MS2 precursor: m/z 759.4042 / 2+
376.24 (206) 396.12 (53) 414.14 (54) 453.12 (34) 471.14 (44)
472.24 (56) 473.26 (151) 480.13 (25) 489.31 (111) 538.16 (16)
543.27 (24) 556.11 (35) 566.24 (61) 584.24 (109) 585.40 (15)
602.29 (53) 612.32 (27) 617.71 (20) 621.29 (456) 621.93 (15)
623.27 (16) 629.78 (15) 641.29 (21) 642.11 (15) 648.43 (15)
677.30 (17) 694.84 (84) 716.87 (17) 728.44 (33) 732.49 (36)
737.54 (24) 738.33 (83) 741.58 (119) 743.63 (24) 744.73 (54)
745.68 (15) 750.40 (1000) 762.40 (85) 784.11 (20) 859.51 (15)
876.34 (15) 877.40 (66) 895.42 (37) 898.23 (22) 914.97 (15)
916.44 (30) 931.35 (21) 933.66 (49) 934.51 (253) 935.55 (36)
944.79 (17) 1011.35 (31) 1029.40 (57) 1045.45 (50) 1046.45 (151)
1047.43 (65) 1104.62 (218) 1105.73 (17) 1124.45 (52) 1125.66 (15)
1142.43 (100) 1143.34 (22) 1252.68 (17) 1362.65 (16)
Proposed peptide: EFHGLGDC[Carbamidomethyl]IIK[TMT6plex] (very strong)
Molecular formula: C65[13C]4H109N16[15N]O19S | Calculated mass: 1516.7911 Da | Protein: ADP/ATP translocase 1 (SLC25A4, P12235) | Residues: 153-163 | Taxon: Homo sapiens | Measured neutral mass: 1516.794 Da | Residues whose order the peaks leave open: none
Peak annotations:
376.24,y1
489.31,y2
602.29,y3
762.40,y4
877.40,y5
934.51,y6
1104.62,y8
621.29,y9^2
694.84,y10^2
414.14,b3
471.14,b4
584.24,b5
641.29,b6
1029.40,b9
1142.43,b10
472.24,y2-NH3
612.32,y9-H2O^2
396.12,b3-H2O
453.12,b4-H2O
566.24,b5-H2O
623.27,b6-H2O
738.33,b7-H2O
898.23,b8-H2O
1011.35,b9-H2O
1124.45,b10-H2O
750.40,precursor-H2O^2
935.55,y6 M+1
1105.73,y8 M+1
1143.34,b10 M+1

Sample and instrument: The sample was obtained from Homo sapiens. Enzyme: trypsin. Instrument: Orbitrap Fusion (fragmentation by CID). The fragment scans are low resolution (about ±0.5 m/z).